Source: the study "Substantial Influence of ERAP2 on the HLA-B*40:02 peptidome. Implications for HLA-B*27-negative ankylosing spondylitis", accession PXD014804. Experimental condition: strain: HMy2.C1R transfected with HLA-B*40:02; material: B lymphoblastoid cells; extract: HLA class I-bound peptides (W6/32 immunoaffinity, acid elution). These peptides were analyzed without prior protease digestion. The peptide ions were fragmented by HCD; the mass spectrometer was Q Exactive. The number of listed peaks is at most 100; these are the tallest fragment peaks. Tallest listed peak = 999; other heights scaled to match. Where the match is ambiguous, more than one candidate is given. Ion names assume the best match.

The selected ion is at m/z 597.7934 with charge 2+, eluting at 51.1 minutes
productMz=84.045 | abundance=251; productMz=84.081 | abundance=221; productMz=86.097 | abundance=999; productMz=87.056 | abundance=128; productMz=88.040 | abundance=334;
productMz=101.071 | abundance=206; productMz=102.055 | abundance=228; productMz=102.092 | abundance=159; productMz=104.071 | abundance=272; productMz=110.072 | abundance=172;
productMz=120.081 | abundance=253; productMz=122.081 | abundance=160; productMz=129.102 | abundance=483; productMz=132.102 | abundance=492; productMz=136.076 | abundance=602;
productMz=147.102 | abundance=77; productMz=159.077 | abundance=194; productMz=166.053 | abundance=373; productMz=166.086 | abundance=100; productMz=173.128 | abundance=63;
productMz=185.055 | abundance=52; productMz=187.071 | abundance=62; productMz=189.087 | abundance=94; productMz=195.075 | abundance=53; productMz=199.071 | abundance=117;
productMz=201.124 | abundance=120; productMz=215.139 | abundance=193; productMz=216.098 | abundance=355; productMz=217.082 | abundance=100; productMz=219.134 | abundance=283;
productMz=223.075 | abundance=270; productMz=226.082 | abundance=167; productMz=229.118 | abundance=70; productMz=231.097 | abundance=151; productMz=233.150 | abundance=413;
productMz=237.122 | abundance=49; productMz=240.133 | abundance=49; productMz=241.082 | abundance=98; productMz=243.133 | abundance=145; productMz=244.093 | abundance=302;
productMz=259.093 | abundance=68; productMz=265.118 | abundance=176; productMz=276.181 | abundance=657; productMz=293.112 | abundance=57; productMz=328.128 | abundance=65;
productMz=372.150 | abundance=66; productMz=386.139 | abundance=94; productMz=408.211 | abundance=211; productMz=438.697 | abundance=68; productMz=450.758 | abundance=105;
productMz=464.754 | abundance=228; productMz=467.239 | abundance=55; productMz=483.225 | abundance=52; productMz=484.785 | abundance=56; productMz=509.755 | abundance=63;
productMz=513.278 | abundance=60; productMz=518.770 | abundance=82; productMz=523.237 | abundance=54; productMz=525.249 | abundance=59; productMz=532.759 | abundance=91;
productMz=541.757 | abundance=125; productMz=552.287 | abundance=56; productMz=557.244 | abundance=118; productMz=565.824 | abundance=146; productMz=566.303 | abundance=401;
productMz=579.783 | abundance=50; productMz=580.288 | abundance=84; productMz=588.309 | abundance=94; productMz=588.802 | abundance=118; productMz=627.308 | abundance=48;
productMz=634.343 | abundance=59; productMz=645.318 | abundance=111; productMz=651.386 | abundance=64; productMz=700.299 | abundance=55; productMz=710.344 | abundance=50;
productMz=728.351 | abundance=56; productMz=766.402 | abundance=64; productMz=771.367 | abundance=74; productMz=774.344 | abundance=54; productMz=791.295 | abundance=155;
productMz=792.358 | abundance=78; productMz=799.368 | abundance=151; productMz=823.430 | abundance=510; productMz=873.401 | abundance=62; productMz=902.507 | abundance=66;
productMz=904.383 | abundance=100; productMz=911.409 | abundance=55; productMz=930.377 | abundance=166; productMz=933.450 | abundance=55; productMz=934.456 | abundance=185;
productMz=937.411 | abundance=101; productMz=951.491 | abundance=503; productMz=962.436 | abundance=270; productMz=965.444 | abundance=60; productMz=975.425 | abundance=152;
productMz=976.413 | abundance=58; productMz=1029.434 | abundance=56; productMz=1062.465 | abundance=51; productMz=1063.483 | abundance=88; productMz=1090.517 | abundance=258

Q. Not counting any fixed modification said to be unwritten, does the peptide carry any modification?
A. No, there is none to report.

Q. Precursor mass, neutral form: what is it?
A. 1193.572 Da [(m/z − 1.00728) × 2].

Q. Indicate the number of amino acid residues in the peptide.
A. 10 amino acid residues.

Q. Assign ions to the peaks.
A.
y1: 132.10
y2: 233.15
y5: 651.39
y6: 766.40
y7: 823.43
y8: 951.49
b2: 244.09
b3: 372.15
b6: 700.30
b7: 799.37
b8: 962.44
b9: 1063.48
y2-H2O: 215.14
y8-NH3: 934.46
y8-H2O^2: 467.24
b2-H2O: 226.08
b9-H2O^2: 523.24
a1: 87.06
a2: 216.10
imm E-H2O: 84.05
imm L/I: 86.10
imm D: 88.04
imm Q: 101.07
imm E: 102.06
imm Y: 136.08

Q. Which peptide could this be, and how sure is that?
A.
* NEQGDRVYTL (0.99)

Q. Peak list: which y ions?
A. y1, y2, y5, y6, y7 and y8.

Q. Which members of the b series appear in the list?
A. b2, b3, b6, b7, b8 and b9.

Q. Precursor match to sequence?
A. The expected m/z is 597.7911, making the error +3.8 ppm.

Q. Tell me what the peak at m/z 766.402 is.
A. Assignment for m/z 766.402: y6, i.e. the last 6 residues (DRVYTL), charge 1+.